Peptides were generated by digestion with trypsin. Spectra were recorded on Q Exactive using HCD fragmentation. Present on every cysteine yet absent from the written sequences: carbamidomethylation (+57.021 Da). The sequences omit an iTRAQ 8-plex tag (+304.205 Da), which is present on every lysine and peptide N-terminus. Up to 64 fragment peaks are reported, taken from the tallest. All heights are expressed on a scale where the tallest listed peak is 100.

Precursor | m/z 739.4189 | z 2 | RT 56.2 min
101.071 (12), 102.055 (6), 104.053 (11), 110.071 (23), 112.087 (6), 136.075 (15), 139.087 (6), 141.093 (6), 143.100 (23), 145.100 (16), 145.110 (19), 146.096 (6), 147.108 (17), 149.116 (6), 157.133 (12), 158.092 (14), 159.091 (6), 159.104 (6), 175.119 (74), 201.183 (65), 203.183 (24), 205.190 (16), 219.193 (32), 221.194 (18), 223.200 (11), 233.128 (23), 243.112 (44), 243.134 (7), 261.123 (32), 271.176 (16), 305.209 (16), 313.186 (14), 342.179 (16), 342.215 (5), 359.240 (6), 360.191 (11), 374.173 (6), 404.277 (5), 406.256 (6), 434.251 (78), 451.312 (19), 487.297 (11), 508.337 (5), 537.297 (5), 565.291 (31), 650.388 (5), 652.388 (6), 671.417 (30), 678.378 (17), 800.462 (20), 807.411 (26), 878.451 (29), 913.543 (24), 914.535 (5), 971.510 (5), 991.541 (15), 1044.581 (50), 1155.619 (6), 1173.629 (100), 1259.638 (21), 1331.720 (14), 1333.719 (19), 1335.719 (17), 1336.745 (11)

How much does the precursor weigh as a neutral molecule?
1476.823 Da [(m/z − 1.00728) × 2].

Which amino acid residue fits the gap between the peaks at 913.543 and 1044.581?
The observed gap, 131.038, agrees with the residue mass of methionine (M), 131.040.

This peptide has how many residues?
10 residues in total.

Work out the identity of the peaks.
434.251 is b1 | 175.119 is y1 | 1044.581 is y9 | 565.291 is b2 | 671.417 is y6 | 878.451 is b5 | 807.411 is b4 | 913.543 is y8 | 800.462 is y7 | 678.378 is b3 | 271.176 is y2-17 | 305.209 is cleaved tag | 991.541 is b6 | 158.092 is y1-17 | 313.186 is AIQ internal | 101.071 is imm(Q) | 487.297 is y4 | 104.053 is imm(M) | 243.134 is LE internal | 359.240 is y3 | 406.256 is a1 | 112.087 is imm(R-17) | 374.173 is MLE internal | 102.055 is imm(E) | 342.215 is y3-17 | 537.297 is a2 | 650.388 is a3

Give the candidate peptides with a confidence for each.
1) EMLEAIQALR (firm, 99%)

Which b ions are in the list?
b1, b2, b3, b4, b5 and b6.

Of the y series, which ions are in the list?
y1, y3, y4, y6, y7, y8 and y9.